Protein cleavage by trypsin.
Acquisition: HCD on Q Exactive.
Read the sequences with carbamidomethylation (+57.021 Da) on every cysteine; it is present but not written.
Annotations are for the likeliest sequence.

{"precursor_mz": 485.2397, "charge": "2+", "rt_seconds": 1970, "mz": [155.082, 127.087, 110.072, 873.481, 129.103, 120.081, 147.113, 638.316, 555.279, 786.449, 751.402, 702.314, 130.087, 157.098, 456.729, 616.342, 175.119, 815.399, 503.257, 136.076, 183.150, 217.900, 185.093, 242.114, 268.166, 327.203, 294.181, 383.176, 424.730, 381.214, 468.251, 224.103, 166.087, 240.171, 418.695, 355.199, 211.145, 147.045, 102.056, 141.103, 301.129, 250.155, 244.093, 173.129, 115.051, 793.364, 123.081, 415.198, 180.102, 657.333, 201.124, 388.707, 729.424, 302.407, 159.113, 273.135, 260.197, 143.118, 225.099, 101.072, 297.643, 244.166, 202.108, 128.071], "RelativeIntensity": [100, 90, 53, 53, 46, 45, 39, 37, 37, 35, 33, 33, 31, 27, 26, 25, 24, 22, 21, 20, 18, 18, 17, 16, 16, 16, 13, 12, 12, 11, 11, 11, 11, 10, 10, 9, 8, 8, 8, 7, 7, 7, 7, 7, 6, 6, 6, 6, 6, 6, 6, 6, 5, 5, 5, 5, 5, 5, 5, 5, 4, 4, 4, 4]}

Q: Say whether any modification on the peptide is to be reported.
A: Yes, namely oxidation on M4.

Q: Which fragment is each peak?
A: 120.08 -> F immonium, 127.09 -> a2+, 129.10 -> y1-H2O+, 130.09 -> y1-NH3+, 147.11 -> y1+, 155.08 -> b2+, 183.15 -> PL-CO internal, 211.15 -> PL internal, 240.17 -> a3+, 250.16 -> b3-H2O+, 268.17 -> b3+, 294.18 -> y2+, 381.21 -> y3+, 415.20 -> b4+, 424.73 -> y8-CH4SO++, 456.73 -> y8++, 468.25 -> y4+, 555.28 -> y5+, 638.32 -> y6-CH4SO+, 702.31 -> y6+, 751.40 -> y7-CH4SO+, 815.40 -> y7+

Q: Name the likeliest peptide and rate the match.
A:
  GPLM[+15.9949]SSSFK [0.99]